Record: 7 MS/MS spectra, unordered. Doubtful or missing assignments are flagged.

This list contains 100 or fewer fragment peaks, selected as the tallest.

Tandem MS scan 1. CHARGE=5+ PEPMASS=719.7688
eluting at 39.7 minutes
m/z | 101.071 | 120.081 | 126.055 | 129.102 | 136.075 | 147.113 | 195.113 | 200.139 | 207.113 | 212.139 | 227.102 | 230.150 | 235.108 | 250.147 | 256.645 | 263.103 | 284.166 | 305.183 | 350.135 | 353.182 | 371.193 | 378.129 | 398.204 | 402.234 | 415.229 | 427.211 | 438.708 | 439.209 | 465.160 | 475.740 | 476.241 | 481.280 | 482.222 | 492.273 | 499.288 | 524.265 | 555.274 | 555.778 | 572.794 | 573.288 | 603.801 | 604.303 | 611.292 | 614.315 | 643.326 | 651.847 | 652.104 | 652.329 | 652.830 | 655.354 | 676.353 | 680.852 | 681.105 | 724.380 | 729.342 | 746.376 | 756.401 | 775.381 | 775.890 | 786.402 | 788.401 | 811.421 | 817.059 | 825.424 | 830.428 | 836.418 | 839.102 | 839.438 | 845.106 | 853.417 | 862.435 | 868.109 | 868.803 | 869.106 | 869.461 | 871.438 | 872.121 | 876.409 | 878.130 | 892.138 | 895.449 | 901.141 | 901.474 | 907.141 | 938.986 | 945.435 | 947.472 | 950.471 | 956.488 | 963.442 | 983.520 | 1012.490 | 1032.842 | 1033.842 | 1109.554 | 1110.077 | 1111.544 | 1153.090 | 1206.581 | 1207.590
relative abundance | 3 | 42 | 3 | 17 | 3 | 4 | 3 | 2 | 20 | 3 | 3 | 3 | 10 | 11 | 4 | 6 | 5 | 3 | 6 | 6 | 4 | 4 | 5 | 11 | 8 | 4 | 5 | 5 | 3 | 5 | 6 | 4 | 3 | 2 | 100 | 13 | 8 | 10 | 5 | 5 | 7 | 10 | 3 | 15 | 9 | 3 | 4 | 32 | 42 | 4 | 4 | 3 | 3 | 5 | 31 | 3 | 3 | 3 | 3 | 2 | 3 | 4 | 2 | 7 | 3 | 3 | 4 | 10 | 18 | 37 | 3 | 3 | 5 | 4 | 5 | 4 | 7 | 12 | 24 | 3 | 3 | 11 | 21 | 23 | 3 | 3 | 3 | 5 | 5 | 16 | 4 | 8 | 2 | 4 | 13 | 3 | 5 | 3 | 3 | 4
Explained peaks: 147.113 [y1] | 305.183 [y3] | 402.234 [y4] | 499.288 [y5] | 250.147 [y5++] | 614.315 [y6] | 729.342 [y7] | 876.409 [y8] | 438.708 [y8++] | 963.442 [y9] | 482.222 [y9++] | 871.438 [y24+++] | 230.150 [b2] | 415.229 [b4] | 256.645 [b5++] | 643.326 [b6] | 756.401 [b7] | 492.273 [b9++] | 811.421 [b22+++] | 845.106 [b23+++] | 878.130 [b24+++] | 907.141 [b25+++] | 1032.842 [b28+++] | 129.102 [y1-H2O] | 200.139 [y2-H2O] | 481.280 [y5-H2O] | 945.435 [y9-H2O] | 212.139 [b2-H2O] | 398.204 [b4-NH3] | 853.417 [b8-NH3] | 427.211 [b8-NH3++] | 195.113 [PP internal] | 207.113 [SF-CO internal] | 235.108 [SF internal] | 263.103 [FD internal] | 350.135 [SFD internal] | 353.182 [PPSA internal] | 378.129 [FDD internal] | 465.160 [SFDD internal] | 101.071 [immonium Q] | 120.081 [immonium F] | 136.075 [immonium Y] | 439.209 [y8++ iso1]
Candidates, best first:
1. KTGQPMINLYTDRETGKLKGEATVSFDDPPSAK (99%)
Chemical formula: C156H252N42O53S; Backbone bonds with an ion: 16 of 32; From protein: RNA-binding protein FUS (FUS, P35637); Protein's organism: Homo sapiens

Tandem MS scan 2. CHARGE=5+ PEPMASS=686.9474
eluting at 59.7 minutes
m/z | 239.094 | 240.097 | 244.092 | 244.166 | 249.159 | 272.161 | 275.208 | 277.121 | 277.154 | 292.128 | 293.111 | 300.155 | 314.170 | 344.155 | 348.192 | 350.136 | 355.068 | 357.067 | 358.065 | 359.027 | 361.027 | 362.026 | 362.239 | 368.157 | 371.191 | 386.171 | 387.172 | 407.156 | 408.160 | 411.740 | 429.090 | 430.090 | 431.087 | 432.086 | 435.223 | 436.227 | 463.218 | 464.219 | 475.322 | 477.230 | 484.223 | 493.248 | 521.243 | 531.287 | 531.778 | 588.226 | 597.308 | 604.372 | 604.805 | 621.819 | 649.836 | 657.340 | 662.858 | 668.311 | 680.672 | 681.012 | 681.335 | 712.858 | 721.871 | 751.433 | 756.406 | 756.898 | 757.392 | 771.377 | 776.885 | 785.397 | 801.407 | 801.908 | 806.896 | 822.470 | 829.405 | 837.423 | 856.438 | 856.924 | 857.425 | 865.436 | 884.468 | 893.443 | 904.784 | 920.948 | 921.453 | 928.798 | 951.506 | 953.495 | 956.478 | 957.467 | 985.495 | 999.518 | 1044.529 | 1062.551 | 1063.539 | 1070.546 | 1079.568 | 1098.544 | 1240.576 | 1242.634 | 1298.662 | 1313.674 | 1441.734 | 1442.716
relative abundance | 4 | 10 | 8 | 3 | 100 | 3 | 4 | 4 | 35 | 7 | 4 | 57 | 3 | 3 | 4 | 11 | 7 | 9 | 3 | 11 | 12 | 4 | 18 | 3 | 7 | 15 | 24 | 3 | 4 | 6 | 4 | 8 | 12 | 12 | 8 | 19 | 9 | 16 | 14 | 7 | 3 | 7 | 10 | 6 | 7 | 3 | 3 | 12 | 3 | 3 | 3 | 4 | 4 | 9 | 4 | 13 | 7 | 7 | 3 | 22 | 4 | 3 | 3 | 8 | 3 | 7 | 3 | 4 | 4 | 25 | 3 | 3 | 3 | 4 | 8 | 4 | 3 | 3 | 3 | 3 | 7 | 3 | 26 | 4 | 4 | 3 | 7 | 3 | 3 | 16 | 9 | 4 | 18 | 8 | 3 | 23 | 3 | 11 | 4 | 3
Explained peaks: 275.208 [y2] | 362.239 [y3] | 475.322 [y4] | 604.372 [y5] | 751.433 [y6] | 822.470 [y7] | 411.740 [y7++] | 951.506 [y8] | 1079.568 [y9] | 1242.634 [y10] | 621.819 [y10++] | 1313.674 [y11] | 657.340 [y11++] | 1441.734 [y12] | 785.397 [y13++] | 904.784 [y24+++] | 277.154 [b2] | 348.192 [b3] | 477.230 [b4] | 1062.551 [y9-NH3] | 531.287 [y9-H2O++] | 531.778 [y9-NH3++] | 712.858 [y12-NH3++] | 776.885 [y13-NH3++] | 757.392 [b8-H2O] | 756.898 [b15-H2O++] | 249.159 [a2] | 244.092 [DQ internal] | 292.128 [YQ internal] | 300.155 [AEV internal] | 314.170 [LAE internal] | 344.155 [QSQ internal] | 371.191 [AEVA internal]
Candidates, best first:
1. YLAEVAAGDDKKGIVDQSQQAYQEAFEISKK at M+1 (55%)
2. YLAEVAAGDDKKGIVDQSQQ(+0.98)AYQEAFEISKK (20%)
3. YLAEVAAGDDKKGIVDQSQ(+0.98)QAYQEAFEISKK (10%)
4. YLAEVAAGDDKKGIVDQ(+0.98)SQQAYQEAFEISKK (5%)
From protein: 14-3-3 protein zeta/delta (YWHAZ, P63104); Protein's organism: Homo sapiens

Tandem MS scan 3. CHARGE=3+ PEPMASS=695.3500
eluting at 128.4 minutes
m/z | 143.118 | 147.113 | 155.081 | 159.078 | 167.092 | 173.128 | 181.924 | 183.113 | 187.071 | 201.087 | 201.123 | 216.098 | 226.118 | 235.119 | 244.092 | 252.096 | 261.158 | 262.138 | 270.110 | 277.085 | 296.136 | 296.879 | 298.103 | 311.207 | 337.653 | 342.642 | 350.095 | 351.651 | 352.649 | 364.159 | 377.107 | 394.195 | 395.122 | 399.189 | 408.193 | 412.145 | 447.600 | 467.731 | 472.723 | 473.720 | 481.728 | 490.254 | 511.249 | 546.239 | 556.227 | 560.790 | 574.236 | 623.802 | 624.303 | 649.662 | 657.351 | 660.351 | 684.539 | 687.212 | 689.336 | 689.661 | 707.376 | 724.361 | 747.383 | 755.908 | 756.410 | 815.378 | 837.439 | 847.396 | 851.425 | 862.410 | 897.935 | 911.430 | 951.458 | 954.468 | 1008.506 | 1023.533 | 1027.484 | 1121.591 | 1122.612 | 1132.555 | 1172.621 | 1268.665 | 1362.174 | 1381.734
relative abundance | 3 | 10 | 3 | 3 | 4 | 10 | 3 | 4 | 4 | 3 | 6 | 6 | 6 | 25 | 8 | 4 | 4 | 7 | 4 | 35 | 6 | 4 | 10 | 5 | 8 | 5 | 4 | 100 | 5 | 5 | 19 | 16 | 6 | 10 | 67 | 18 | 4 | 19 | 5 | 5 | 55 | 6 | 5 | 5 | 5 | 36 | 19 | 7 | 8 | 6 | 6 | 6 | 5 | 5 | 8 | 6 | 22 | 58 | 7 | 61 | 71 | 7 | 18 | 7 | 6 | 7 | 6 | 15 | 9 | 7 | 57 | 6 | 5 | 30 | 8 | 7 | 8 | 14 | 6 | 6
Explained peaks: 147.113 [y1] | 262.138 [y2] | 490.254 [y4] | 724.361 [y6] | 837.439 [y7] | 1008.506 [y9] | 1121.591 [y10] | 1268.665 [y11] | 1381.734 [y12] | 235.119 [b2] | 574.236 [b5] | 351.651 [b6++] | 815.378 [b7] | 408.193 [b7++] | 481.728 [b8++] | 1132.555 [b10] | 623.802 [b11++] | 467.731 [y8-NH3++] | 556.227 [b5-H2O] | 342.642 [b6-H2O++] | 399.189 [b7-H2O++] | 472.723 [b8-H2O++] | 546.239 [a5] | 689.336 [prec-NH3+++] | 261.158 [LF internal] | 364.159 [PHE internal] | 624.303 [b11++ iso1]
Candidates, best first:
1. HPDSHQLFIGNLPHEVDK at M+1 (90%)
Chemical formula: C93H139N27O28; Backbone bonds with an ion: 12 of 17; From protein: Ras GTPase-activating protein-binding protein 1 (G3BP1, Q13283); Protein's organism: Homo sapiens

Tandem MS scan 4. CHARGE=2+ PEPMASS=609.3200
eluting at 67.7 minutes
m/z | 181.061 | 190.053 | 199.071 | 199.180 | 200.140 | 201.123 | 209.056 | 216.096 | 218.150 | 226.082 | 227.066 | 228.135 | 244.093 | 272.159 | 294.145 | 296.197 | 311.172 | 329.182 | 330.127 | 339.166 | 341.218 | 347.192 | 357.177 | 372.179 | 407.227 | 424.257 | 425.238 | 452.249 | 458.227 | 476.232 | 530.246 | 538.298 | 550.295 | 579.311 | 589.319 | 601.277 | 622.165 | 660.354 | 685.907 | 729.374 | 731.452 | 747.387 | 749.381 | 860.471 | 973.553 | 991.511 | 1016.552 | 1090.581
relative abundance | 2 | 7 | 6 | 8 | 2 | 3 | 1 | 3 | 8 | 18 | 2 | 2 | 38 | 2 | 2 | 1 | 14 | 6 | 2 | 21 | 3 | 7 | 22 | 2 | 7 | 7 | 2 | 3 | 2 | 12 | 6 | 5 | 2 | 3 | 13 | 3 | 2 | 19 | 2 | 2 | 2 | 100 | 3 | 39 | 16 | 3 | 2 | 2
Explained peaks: 218.150 [y2] | 347.192 [y3] | 476.232 [y4] | 589.319 [y5] | 660.354 [y6] | 747.387 [y7] | 860.471 [y8] | 973.553 [y9] | 244.093 [b2] | 357.177 [b3] | 200.140 [y2-H2O] | 201.123 [y2-NH3] | 458.227 [y4-H2O] | 729.374 [y7-H2O] | 226.082 [b2-H2O] | 227.066 [b2-NH3] | 339.166 [b3-H2O] | 452.249 [b4-H2O] | 216.096 [a2] | 329.182 [a3] | 228.135 [NL internal] | 272.159 [ISA internal] | 330.127 [EEA internal] | 341.218 [NLI internal] | 372.179 [LEE internal]
Candidates, best first:
1. ENLISALEEAK at M+1 (90%)
Chemical formula: C52H89N13O20; Backbone bonds with an ion: 8 of 10; From protein: Trifunctional purine biosynthetic protein adenosine-3 (GART, P22102); Protein's organism: Homo sapiens

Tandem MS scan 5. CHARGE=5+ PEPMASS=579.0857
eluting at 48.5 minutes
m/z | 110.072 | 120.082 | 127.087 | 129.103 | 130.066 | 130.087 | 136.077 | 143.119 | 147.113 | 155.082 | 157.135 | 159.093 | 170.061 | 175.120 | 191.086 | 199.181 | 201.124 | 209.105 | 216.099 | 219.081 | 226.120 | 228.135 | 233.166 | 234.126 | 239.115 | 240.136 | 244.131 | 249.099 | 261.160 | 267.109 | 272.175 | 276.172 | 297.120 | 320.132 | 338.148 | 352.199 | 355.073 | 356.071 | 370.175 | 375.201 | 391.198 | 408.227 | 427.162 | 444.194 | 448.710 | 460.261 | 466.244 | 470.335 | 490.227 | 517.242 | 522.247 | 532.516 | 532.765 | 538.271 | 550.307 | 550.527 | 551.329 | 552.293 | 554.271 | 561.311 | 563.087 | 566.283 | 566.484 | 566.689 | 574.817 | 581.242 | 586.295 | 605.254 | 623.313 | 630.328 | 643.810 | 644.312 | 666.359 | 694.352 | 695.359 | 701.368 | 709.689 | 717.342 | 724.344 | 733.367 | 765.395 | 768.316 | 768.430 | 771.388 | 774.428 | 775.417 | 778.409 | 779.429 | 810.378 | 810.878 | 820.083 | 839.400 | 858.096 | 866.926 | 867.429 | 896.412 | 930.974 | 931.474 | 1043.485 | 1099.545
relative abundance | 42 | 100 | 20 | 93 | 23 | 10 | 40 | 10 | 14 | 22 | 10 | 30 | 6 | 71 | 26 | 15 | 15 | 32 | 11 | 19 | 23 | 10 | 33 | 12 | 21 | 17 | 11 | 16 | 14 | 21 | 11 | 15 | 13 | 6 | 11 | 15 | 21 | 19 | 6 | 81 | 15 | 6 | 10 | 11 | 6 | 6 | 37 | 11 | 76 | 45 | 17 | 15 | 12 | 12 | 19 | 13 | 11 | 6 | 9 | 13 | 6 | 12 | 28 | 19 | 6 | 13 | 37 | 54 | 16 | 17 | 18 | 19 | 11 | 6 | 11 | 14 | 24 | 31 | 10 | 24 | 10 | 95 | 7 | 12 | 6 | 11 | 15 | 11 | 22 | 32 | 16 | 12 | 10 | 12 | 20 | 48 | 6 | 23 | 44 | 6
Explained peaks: 175.120 [y1] | 375.201 [y3] | 490.227 [y4] | 605.254 [y5] | 768.316 [y6] | 896.412 [y7] | 448.710 [y7++] | 1043.485 [y8] | 522.247 [y8++] | 586.295 [y9++] | 391.198 [y9+++] | 643.810 [y10++] | 717.342 [y11++] | 810.378 [y12++] | 866.926 [y13++] | 930.974 [y14++] | 709.689 [y16+++] | 1099.545 [y17++] | 733.367 [y17+++] | 820.083 [y19+++] | 858.096 [y20+++] | 219.081 [b2] | 320.132 [b3] | 581.242 [b5] | 155.082 [b2-CH4SO] | 370.175 [b4-CH4SO] | 517.242 [b5-CH4SO] | 630.328 [b6-CH4SO] | 701.368 [b7-CH4SO] | 191.086 [a2] | 566.283 [prec-CH4SO^5] | 209.105 [AH internal] | 216.099 [TN internal] | 233.166 [FL-CO internal] | 239.115 [HE-CO internal] | 244.131 [DK internal] | 249.099 [HE-H2O internal] | 261.160 [FL internal] | 267.109 [HE internal] | 276.172 [KF internal] | 338.148 [AHE internal] | 466.244 [AHEK internal] | 538.271 [FDKF internal] | 110.072 [immonium H] | 120.082 [immonium F] | 136.077 [immonium Y] | 159.093 [immonium W] | 566.484 [prec-CH4SO^5 iso1] | 566.689 [prec-CH4SO^5 iso2] | 644.312 [y10++ iso1] | 810.878 [y12++ iso1] | 867.429 [y13++ iso1]
Candidates, best first:
1. M(+15.99)ATNFLAHEKIWFDKFKYDDAER (99%)
Chemical formula: C133H191N33O38S; Backbone bonds with an ion: 19 of 22; From protein: Elongation factor 1-delta (EEF1D, P29692); Protein's organism: Homo sapiens

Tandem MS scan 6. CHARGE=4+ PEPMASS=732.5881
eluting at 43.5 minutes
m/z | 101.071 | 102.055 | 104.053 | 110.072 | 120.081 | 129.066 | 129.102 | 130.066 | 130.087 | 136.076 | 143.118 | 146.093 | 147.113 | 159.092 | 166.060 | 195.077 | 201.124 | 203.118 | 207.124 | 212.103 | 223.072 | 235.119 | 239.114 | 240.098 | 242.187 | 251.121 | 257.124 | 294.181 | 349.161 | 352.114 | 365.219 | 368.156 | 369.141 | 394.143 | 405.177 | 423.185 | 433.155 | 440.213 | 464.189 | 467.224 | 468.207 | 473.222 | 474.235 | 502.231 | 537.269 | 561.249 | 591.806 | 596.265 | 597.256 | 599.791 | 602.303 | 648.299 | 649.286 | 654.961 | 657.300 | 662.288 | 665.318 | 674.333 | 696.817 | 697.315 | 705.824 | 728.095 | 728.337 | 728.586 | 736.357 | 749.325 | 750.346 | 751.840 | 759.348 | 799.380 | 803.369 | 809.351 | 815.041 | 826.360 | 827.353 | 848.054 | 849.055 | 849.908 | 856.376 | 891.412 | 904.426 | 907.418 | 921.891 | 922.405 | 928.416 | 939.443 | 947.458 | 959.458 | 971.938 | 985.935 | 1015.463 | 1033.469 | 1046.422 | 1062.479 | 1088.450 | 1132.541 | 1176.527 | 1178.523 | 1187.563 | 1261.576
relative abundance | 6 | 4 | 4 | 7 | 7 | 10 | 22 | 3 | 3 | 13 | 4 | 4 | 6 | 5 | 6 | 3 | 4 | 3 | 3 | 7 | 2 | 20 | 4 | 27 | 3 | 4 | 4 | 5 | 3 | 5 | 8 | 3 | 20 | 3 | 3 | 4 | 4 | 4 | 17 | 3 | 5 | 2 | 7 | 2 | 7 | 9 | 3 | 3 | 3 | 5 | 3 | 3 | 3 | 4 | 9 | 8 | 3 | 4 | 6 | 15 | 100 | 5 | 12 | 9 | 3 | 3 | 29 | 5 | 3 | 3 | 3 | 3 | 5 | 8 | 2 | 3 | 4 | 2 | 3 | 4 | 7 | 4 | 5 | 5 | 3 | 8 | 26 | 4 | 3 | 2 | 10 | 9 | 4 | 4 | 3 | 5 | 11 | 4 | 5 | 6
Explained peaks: 147.113 [y1] | 294.181 [y2] | 365.219 [y3] | 537.269 [y5] | 665.318 [y6] | 736.357 [y7] | 947.458 [y9] | 474.235 [y9++] | 1062.479 [y10] | 1176.527 [y11] | 657.300 [y12++] | 705.824 [y13++] | 856.376 [y15++] | 921.891 [y16++] | 985.935 [y17++] | 815.041 [y21+++] | 848.054 [y22+++] | 257.124 [b2] | 759.348 [b12++] | 129.102 [y1-H2O] | 130.087 [y1-NH3] | 648.299 [y6-NH3] | 696.817 [y13-H2O++] | 1033.469 [y18-H2O++] | 239.114 [b2-H2O] | 240.098 [b2-NH3] | 368.156 [b3-H2O] | 369.141 [b3-NH3] | 467.224 [b4-H2O] | 468.207 [b4-NH3] | 596.265 [b5-H2O] | 597.256 [b5-NH3] | 697.315 [b6-H2O] | 826.360 [b7-H2O] | 827.353 [b7-NH3] | 939.443 [b8-H2O] | 599.791 [b10-H2O++] | 750.346 [b12-H2O++] | 799.380 [b13-NH3++] | 101.071 [a1] | 728.095 [prec-H2O++++] | 728.337 [prec-NH3++++] | 207.124 [PH-CO internal] | 212.103 [PN internal] | 235.119 [PH internal] | 242.187 [LK internal] | 349.161 [PHN internal] | 433.155 [MWD internal] | 464.189 [DPHN internal] | 473.222 [ETEL internal] | 561.249 [KMWD internal] | 102.055 [immonium E] | 104.053 [immonium M] | 110.072 [immonium H] | 120.081 [immonium F] | 159.092 [immonium W] | 728.586 [prec-NH3++++ iso1]
Candidates, best first:
1. QQEVETELKMWDPHNDPNAQGDAFK (99%)
Chemical formula: C126H187N35O44S; Backbone bonds with an ion: 17 of 24; From protein: U1 small nuclear ribonucleoprotein 70 kDa (SNRNP70, P08621); Protein's organism: Homo sapiens

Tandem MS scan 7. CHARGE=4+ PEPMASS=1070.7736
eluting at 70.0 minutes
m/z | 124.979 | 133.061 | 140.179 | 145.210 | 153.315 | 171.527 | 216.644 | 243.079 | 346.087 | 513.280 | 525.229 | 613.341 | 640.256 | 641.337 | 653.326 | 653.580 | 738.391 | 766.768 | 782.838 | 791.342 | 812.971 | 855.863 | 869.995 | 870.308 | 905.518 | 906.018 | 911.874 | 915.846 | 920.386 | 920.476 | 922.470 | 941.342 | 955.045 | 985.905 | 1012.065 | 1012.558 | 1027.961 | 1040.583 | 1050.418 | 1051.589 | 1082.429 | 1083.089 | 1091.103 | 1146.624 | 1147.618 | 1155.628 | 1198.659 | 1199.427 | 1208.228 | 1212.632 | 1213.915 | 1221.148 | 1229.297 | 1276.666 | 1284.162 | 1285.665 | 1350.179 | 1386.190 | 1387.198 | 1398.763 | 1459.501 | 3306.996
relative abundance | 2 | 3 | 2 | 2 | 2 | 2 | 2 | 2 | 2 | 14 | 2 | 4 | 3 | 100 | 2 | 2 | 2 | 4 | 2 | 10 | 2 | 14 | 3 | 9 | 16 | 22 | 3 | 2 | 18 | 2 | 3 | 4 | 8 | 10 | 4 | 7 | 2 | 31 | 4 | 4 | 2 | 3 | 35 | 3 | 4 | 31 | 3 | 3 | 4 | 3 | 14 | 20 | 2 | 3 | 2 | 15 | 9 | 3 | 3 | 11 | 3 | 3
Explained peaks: 1051.589 [y10] | 1198.659 [y11] | 1398.763 [y13] | 812.971 [y15++] | 869.995 [y16++] | 905.518 [y17++] | 955.045 [y18++] | 1012.065 [y19++] | 1040.583 [y20++] | 1091.103 [y21++] | 1155.628 [y22++] | 1221.148 [y23++] | 1285.665 [y24++] | 1350.179 [y25++] | 1213.915 [y35+++] | 513.280 [b4] | 641.337 [b5] | 738.391 [b6] | 922.470 [b8] | 791.342 [b15++] | 855.863 [b16++] | 920.386 [b17++] | 985.905 [b18++] | 1050.418 [b19++] | 1146.624 [y22-H2O++] | 1212.632 [y23-NH3++] | 1276.666 [y24-H2O++] | 782.838 [b15-NH3++] | 911.874 [b17-NH3++] | 613.341 [a5] | 346.087 [DDD internal] | 525.229 [PPSGGE internal] | 906.018 [y17++ iso1] | 1012.558 [y19++ iso1]
Candidates, best first:
1. RNLEQPPSGGEDDDAEEMETGNVANLISIFGSSFSGLLRK (90%)
Chemical formula: C181H287N51O67S; Backbone bonds with an ion: 18 of 39; From protein: Immediate early response gene 5 protein (IER5, Q5VY09); Protein's organism: Homo sapiens

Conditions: Species of origin: Homo sapiens. The proteins were cleaved with trypsin. Fragmentation by HCD.